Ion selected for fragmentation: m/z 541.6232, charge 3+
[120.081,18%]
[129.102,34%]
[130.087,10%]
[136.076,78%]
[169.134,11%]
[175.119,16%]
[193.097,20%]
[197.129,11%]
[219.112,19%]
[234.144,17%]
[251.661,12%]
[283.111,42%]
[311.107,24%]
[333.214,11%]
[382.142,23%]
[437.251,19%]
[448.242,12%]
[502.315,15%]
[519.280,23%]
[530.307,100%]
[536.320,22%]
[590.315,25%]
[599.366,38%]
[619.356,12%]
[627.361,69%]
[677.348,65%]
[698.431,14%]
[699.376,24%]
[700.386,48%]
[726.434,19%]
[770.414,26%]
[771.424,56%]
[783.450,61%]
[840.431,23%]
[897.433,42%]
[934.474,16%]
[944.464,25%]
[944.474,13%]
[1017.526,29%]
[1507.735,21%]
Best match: YRPIPVGYSAADVSK
Probability correct: 99%
PTMs: none | Mass error: +0.8 ppm | Bonds covered: 10 of 14 | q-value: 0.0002 | Protein's organism: Sordaria macrospora | Stretches of unproven order: Y1-I4, S14-K15
Assigned peaks: 530.307 (b4) | 136.076 (Imm-Y) | 627.361 (b5) | 677.348 (y7) | 783.450 (b7) | 897.433 (y9) | 599.366 (a5) | 129.102 (y1-18) | 590.315 (y6) | 519.280 (y5) | 726.434 (b6) | 234.144 (y2) | 502.315 (a4) | 448.242 (y4) | 169.134 (int PV-28) | 197.129 (int PV) | 333.214 (y3) | 130.087 (y1-17)

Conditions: Organism: Sordaria macrospora. Sample conditions: material: mycelium; medium: biomalt maize medium (BMM), liquid; time: 3 days growth; extract: anti-TagRFP-T pulldown, in-gel tryptic digest. Protein cleavage by trypsin. Measured on Q Exactive HF. These are deconvoluted peaks, so an ion of higher charge, the precursor included, can appear at its 1+ m/z.